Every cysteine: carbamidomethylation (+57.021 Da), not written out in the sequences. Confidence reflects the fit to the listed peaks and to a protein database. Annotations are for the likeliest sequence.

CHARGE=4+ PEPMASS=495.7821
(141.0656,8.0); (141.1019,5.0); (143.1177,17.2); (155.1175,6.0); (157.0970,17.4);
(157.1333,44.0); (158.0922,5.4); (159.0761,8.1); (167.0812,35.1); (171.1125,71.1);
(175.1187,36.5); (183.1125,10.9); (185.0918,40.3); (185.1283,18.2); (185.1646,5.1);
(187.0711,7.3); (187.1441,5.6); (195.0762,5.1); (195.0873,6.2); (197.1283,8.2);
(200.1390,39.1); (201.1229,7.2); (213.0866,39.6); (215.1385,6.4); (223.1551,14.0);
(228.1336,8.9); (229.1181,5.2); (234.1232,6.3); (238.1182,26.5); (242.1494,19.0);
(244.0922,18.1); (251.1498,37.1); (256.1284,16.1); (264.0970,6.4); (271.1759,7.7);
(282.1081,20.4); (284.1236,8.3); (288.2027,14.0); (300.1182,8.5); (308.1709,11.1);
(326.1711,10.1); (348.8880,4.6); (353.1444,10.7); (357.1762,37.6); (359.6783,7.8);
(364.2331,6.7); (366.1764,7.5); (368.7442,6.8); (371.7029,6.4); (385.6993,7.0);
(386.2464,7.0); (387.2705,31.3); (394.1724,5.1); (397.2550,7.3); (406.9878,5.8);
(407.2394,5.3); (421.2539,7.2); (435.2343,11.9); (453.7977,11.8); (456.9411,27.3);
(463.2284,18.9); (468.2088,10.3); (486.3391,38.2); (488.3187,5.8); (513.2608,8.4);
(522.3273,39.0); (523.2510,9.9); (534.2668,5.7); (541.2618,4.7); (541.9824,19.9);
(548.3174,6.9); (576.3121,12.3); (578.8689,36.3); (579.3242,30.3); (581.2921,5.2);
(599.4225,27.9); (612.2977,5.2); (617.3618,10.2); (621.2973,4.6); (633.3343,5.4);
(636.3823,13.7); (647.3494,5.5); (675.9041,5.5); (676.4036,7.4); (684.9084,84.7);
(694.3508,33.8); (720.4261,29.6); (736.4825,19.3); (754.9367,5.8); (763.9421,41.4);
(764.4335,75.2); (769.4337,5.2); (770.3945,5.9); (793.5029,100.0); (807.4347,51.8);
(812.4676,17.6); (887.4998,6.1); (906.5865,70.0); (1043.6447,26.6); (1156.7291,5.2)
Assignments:
m/z 175.1187: y1
m/z 288.2027: y2
m/z 387.2705: y3
m/z 486.3391: y4
m/z 599.4225: y5
m/z 736.4825: y6
m/z 368.7442: y6^2+
m/z 793.5029: y7
m/z 397.2550: y7^2+
m/z 906.5865: y8
m/z 453.7977: y8^2+
m/z 1043.6447: y9
m/z 522.3273: y9^2+
m/z 1156.7291: y10
m/z 578.8689: y10^2+
m/z 386.2464: y10^3+
m/z 636.3823: y11^2+
m/z 684.9084: y12^2+
m/z 456.9411: y12^3+
m/z 720.4261: y13^2+
m/z 763.9421: y14^2+
m/z 812.4676: y15^2+
m/z 541.9824: y15^3+
m/z 171.1125: b2
m/z 242.1494: b3
m/z 357.1762: b4
m/z 541.2618: b6
m/z 612.2977: b7
m/z 158.0922: y1-17
m/z 271.1759: y2-17
m/z 675.9041: y12-18^2+
m/z 754.9367: y14-18^2+
m/z 523.2510: b6-18
m/z 143.1177: a2
m/z 141.0656: int(SA-18)
m/z 157.0970: int(PS-28)
m/z 159.0761: int(SA)
m/z 167.0812: int(PS-18)
m/z 185.0918: int(PS)
m/z 187.0711: int(AD)
m/z 195.0873: int(GH)
m/z 201.1229: int(DL-28)
m/z 213.0866: int(DP)
m/z 223.1551: int(LH-28)
m/z 229.1181: int(DL)
m/z 238.1182: int(PSA-18)
m/z 244.0922: int(GAD)
m/z 251.1498: int(LH)
m/z 256.1284: int(PSA)
m/z 282.1081: int(DPS-18)
m/z 284.1236: int(ADP)
m/z 300.1182: int(DPS)
m/z 308.1709: int(HLG)
m/z 326.1711: int(PDL)
m/z 364.2331: int(LHL)
m/z 366.1764: int(DLH)
m/z 407.2394: int(GHLV)
m/z 421.2539: int(LHLG)
m/z 463.2284: int(PDLH)
m/z 468.2088: int(PSAPD)
m/z 576.3121: int(PDLHL)
m/z 581.2921: int(PSAPDL)
m/z 633.3343: int(PDLHLG)
m/z 676.4036: y12-18^2+ 13C
Potential peptides:
1. LGADPSAPDLHLGHLVVLR, probability 0.99
Formula: C89H146N26O25 | Calculated monoisotopic mass: 1979.0952 Da | Precursor error: +2.0 ppm | Cleavages seen: 17 of 18 | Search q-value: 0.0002 | Observed mass: 1979.099 Da | Order not fixed by the main ion series: L1-G2

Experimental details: Digestion of the proteins employed trypsin. Fragmentation: HCD; instrument: Q Exactive.